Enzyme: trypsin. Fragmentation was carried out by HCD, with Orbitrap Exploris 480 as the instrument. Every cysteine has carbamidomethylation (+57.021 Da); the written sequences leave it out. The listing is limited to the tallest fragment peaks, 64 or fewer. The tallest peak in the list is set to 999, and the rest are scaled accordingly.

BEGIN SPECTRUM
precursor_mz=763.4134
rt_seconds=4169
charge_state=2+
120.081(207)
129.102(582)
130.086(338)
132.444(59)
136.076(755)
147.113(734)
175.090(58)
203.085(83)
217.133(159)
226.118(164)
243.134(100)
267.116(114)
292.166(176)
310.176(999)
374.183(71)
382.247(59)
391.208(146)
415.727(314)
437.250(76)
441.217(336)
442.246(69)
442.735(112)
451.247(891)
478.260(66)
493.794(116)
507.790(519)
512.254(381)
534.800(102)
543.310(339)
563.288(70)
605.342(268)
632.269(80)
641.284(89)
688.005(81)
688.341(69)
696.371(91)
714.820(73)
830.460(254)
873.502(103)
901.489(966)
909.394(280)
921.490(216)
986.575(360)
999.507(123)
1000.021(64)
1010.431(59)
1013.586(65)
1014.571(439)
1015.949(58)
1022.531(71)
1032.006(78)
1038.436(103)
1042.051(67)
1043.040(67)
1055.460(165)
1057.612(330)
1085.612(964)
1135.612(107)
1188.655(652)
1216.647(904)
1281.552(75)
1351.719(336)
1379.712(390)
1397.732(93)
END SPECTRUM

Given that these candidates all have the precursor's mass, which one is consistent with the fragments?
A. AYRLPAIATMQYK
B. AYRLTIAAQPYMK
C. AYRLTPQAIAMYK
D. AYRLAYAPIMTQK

Answer C: AYRLTPQAIAMYK. Matched b and y ions by option: 7 for A, 10 for B, 20 for C and 5 for D.

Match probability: 99%
Ion assignments: y1-H2O (129.102) | y1-NH3 (130.086) | Imm-Y (136.076) | y1 (147.113) | internal AM-CO (175.090) | internal AM (203.085) | internal PQ (226.118) | y2-H2O (292.166) | y2 (310.176) | b3-NH3 (374.183) | b3 (391.208) | b7++ (415.727) | y3 (441.217) | b8-H2O++ (442.246) | b8-NH3++ (442.735) | b8++ (451.247) | b9++ (507.790) | y4 (512.254) | b10-NH3++ (534.800) | b10++ (543.310) | b5 (605.342) | y6 (696.371) | b7 (830.460) | b8 (901.489) | y8 (921.490) | a9 (986.575) | b9 (1014.571) | y9 (1022.531) | a10 (1057.612) | b10 (1085.612) | y10 (1135.612) | a11 (1188.655) | b11 (1216.647) | a12 (1351.719) | b12 (1379.712)